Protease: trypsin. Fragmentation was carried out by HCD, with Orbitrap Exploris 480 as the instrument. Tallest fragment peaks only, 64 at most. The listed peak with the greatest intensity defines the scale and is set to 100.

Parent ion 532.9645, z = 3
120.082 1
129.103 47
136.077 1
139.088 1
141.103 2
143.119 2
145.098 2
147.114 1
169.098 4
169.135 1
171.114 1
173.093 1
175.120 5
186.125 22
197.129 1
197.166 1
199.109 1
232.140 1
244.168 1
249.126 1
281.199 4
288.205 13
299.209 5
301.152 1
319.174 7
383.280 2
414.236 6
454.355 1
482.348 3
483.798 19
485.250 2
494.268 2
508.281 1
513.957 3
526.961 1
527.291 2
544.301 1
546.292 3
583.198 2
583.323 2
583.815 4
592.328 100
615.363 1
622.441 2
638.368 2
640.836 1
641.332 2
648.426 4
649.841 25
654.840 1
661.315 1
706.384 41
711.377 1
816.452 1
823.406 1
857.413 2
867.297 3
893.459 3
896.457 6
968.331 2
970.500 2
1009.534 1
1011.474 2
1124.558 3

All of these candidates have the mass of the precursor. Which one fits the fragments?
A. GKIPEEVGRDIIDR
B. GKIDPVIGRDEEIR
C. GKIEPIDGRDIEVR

B - GKIDPVIGRDEEIR.

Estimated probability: 99%
Assigned peaks: 175.120 [y1], 288.205 [y2], 546.292 [y4], 661.315 [y5], 494.268 [y8 2+], 592.328 [y10 2+], 649.841 [y11 2+], 706.384 [y12 2+], 513.957 [y13 3+], 186.125 [b2], 299.209 [b3], 414.236 [b4], 857.413 [y7-NH3], 970.500 [y8-NH3], 583.323 [y10-H2O 2+], 583.815 [y10-NH3 2+], 640.836 [y11-H2O 2+], 641.332 [y11-NH3 2+], 169.098 [b2-NH3], 281.199 [b3-H2O], 141.103 [b3-H2O 2+], 199.109 [b4-NH3 2+], 526.961 [prec-H2O 3+], 527.291 [prec-NH3 3+], 143.119 [internal-IG-CO], 169.135 [internal-PV-CO], 171.114 [internal-IG], 197.129 [internal-PV], 638.368 [internal-PVIGRD]